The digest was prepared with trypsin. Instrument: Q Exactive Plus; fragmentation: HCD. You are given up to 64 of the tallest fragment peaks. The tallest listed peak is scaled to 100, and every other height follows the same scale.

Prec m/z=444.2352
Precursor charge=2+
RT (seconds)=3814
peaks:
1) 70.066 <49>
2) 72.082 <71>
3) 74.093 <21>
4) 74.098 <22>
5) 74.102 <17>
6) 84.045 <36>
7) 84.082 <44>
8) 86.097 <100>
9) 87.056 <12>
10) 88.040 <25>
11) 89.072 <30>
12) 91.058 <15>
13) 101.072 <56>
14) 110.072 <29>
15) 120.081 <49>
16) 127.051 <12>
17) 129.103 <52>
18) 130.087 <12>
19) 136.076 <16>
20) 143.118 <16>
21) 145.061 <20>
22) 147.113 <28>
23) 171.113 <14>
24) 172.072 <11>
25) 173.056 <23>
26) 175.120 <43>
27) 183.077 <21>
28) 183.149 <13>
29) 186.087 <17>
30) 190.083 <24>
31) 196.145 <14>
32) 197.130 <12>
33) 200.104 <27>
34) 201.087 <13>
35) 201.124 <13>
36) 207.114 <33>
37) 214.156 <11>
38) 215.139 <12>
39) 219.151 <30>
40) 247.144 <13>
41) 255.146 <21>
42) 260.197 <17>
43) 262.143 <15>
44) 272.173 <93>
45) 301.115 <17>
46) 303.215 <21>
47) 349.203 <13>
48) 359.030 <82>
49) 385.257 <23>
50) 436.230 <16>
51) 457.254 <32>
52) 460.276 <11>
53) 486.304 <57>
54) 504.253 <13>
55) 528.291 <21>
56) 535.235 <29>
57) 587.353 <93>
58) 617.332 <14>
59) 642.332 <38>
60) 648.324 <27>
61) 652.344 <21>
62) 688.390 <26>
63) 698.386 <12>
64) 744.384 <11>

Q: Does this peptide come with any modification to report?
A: No modification to report.

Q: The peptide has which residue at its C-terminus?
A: R, that is, arginine.

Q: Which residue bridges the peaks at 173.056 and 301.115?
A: The residue matching the gap of 128.059 is glutamine (Q), residue mass 128.059.

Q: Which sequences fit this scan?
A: DGQTTLPR (confidence 99%)

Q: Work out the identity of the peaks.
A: 175.120 [y1] | 272.173 [y2] | 385.257 [y3] | 486.304 [y4] | 587.353 [y5] | 173.056 [b2] | 301.115 [b3] | 255.146 [y2-NH3] | 698.386 [y6-NH3] | 349.203 [y6-H2O++] | 88.040 [a1] | 145.061 [a2] | 70.066 [imm P] | 84.045 [imm Q-NH3] | 86.097 [imm L/I] | 101.072 [imm Q]

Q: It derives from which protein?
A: Ribosomal RNA processing protein 1 homolog B (Rrp1b, Q91YK2), residues 534 to 541.

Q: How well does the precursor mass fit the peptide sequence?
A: The calculated value is m/z 444.2327, and the resulting error is +5.6 ppm.

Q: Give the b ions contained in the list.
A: b2 and b3.

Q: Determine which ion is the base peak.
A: The ion observed at m/z 86.097 is imm L/I. It represents the immonium ion of leucine or isoleucine.